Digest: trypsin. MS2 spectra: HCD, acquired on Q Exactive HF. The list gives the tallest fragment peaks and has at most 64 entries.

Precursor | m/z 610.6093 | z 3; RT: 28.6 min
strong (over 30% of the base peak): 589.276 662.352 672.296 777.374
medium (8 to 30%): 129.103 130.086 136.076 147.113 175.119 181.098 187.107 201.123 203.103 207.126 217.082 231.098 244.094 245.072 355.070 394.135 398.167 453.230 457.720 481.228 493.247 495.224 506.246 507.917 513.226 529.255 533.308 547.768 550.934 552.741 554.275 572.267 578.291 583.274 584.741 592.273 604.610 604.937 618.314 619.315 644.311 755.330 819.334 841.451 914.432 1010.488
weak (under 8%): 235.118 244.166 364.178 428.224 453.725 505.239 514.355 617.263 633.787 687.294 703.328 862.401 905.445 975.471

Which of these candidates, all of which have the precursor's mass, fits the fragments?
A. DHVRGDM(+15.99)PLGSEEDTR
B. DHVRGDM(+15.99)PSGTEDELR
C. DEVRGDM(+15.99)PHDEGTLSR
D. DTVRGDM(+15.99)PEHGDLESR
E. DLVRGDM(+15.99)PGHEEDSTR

Option: C; peptide: DEVRGDM(+15.99)PHDEGTLSR.

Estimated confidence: very strong, 99%
Fragment matches:
y1 175.12
a2 217.08
b2 245.07
int. VRGD 428.22
y8 2+ 457.72
y9 2+ 506.25
y14 3+ 529.26
y5 533.31
y15 3+ 572.27
b10 2+ 584.74
p-CH4SO 3+ 589.28
p-H2O 3+ 604.61
p-NH3 3+ 604.94
y6 662.35
b6 672.30
b7-CH4SO 755.33
y7 777.37
b7 819.33
y8 914.43